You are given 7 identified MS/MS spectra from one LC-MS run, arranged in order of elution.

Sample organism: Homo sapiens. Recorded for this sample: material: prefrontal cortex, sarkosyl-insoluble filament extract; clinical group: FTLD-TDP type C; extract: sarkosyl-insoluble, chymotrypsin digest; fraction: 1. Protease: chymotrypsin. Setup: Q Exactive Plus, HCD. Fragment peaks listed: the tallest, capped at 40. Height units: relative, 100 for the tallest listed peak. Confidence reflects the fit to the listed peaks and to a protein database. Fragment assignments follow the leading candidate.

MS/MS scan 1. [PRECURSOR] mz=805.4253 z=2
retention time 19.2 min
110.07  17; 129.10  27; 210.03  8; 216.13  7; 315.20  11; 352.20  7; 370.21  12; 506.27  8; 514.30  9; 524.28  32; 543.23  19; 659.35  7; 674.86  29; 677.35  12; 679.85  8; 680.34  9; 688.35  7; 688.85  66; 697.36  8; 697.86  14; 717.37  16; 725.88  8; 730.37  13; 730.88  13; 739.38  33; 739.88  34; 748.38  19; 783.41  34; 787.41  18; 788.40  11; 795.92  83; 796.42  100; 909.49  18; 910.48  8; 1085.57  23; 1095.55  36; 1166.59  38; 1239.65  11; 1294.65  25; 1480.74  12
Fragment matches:
370.21: y3
524.28: y5
909.49: y9
1095.55: y11
1166.59: y12
1294.65: y13
697.36: y14^2
1480.74: y15
216.13: b2
315.20: b3
514.30: b5
1085.57: b11
1239.65: b13
688.85: b14^2
739.38: b15^2
352.20: y3-18
506.27: y5-18
688.35: y14-18^2
910.48: b9-17
679.85: b14-18^2
680.34: b14-17^2
730.37: b15-18^2
795.92: prec-18^2
796.42: prec-17^2
110.07: H immonium
697.86: y14^2 M+1
730.88: b15-18^2 M+1
739.88: b15^2 M+1
Ranking:
#1 KSVQAGEARASPGHTL isolated at M+1, very strong, 99%
Molecular formula: C67H113N23O23; Species: Homo sapiens

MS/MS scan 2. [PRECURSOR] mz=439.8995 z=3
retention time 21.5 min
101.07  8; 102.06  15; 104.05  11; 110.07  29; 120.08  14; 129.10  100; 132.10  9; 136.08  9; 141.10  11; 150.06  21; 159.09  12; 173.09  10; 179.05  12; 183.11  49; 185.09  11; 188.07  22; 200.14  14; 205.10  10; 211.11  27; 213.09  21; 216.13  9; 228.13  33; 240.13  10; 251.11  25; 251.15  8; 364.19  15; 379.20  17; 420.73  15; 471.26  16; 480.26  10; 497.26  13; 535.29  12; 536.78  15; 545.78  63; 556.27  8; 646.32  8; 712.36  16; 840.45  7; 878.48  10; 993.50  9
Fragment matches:
150.06: y1
251.11: y2
379.20: y3
535.29: y5
878.48: y8
993.50: y9
497.26: y9^2
545.78: y10^2
364.19: y10^3
228.13: b2
646.32: y6-17
536.78: y10-18^2
211.11: b2-17
200.14: a2
556.27: internal-PDSKQ
101.07: Q immonium
104.05: M immonium
Ranking:
#1 LNPDSKQGVKTM, very strong, 99%
Molecular formula: C55H96N16O19S; Species: Homo sapiens; Cleavage: one end was not made by the enzyme

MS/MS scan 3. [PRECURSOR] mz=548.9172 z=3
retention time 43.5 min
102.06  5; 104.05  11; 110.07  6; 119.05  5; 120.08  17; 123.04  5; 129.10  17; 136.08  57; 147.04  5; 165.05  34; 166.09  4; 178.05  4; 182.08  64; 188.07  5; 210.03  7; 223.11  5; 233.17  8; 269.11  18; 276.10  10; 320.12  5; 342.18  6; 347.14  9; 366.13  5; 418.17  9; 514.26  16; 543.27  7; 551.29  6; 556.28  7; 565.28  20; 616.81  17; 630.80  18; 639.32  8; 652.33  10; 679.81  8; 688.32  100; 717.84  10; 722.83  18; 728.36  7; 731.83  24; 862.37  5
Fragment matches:
182.08: y1
269.11: y2
514.26: b4
728.36: b6
565.28: b10^2
630.80: b11^2
688.32: b12^2
731.83: b13^2
366.13: y3-18
556.28: b10-18^2
722.83: b13-18^2
102.06: E immonium
104.05: M immonium
136.08: Y immonium
Ranking:
#1 REIDVDRSGTMN[Deamidated]SY isolated at M+1, strong, 90%
Molecular formula: C66H106N20O27S; Species: Homo sapiens

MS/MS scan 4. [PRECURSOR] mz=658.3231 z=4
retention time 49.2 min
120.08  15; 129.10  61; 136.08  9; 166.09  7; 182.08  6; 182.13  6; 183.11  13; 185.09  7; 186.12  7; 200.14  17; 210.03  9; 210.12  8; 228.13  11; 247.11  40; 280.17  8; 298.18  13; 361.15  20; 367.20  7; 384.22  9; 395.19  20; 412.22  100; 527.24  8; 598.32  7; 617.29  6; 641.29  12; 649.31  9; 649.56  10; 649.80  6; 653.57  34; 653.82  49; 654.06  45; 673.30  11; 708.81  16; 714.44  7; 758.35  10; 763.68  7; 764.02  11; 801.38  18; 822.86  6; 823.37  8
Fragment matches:
166.09: y1
527.24: y9^2
673.30: y11^2
708.81: y12^2
758.35: y13^2
822.86: y14^2
763.68: y20^3
801.38: y21^3
228.13: b2
210.12: b2-18
598.32: b11-18^2
200.14: a2
653.57: prec-18^4
653.82: prec-17^4
120.08: F immonium
136.08: Y immonium
654.06: prec-17^4 M+1
764.02: y20^3 M+1
823.37: y14^2 M+1
Ranking:
#1 QVLSKGDKEEVAYEERAC[Carbamidomethyl]EGGKF isolated at M+1, strong, 90%
Molecular formula: C112H177N31O40S; Species: Homo sapiens

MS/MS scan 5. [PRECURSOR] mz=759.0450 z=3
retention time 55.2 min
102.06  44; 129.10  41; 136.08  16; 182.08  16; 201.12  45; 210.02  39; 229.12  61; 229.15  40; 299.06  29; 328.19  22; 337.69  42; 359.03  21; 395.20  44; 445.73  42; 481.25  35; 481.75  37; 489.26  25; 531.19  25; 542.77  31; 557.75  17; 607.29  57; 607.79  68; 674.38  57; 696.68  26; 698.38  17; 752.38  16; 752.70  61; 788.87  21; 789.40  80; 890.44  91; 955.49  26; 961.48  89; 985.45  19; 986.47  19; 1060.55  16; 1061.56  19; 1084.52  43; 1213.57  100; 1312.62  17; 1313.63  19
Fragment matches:
489.26: y3
674.38: y5
337.69: y5^2
789.40: y6
395.20: y6^2
890.44: y7
445.73: y7^2
961.48: y8
481.25: y8^2
1060.55: y9
229.12: b2
328.19: b3
698.38: b6
955.49: b9
1084.52: b10
542.77: b10^2
1213.57: b11
607.29: b11^2
1312.62: b12
201.12: a2
752.38: prec-18^3
752.70: prec-17^3
102.06: E immonium
481.75: y8^2 M+1
607.79: b11^2 M+1
1061.56: y9 M+1
1313.63: b12 M+1
Ranking:
#1 VEVVRDGEAEEVATN[Deamidated]GKQRW isolated at M+2, strong, 90%
Molecular formula: C96H153N29O35; Species: Homo sapiens

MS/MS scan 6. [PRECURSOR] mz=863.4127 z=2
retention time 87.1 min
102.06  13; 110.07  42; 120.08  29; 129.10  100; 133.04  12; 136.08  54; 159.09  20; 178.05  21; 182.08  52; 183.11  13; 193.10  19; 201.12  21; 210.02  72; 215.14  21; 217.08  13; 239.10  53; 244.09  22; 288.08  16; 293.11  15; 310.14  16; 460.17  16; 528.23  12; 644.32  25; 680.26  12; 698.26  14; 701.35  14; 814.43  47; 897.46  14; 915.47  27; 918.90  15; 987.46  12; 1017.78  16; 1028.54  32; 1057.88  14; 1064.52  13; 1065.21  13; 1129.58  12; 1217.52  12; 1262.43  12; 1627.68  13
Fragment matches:
182.08: y1
239.10: y2
310.14: y3
698.26: y7
644.32: b6
701.35: b7
814.43: b8
915.47: b9
1028.54: b10
680.26: y7-18
897.46: b9-18
244.09: internal-N[Deamidated]GA
288.08: internal-DN[Deamidated]G
102.06: E immonium
136.08: Y immonium
Ranking:
#1 KSEDALGLTITDN[Deamidated]GAGY, strong, 90%
Molecular formula: C73H116N18O30; Species: Homo sapiens

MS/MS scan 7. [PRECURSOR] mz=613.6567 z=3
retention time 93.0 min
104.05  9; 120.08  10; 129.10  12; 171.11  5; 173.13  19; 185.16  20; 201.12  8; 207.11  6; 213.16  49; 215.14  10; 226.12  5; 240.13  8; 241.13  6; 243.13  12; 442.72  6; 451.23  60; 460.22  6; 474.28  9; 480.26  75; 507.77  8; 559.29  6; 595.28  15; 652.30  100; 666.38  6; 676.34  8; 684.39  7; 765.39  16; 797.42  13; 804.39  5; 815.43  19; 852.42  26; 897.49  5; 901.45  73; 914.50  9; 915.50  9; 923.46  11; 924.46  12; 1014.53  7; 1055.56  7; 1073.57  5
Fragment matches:
480.26: y4
595.28: y5
652.30: y6
765.39: y7
852.42: y8
923.46: y9
243.13: b2
684.39: b6
815.43: b7
914.50: b8
666.38: b6-18
797.42: b7-18
215.14: a2
171.11: internal-VA
173.13: internal-SL-28
201.12: internal-SL
460.22: internal-KEAM
104.05: M immonium
120.08: F immonium
915.50: b8 M+1
924.46: y9 M+1
Ranking:
#1 ELLKEAMVASLGDTRGF isolated at M+2, very strong, 99%
Molecular formula: C80H133N21O26S; Species: Homo sapiens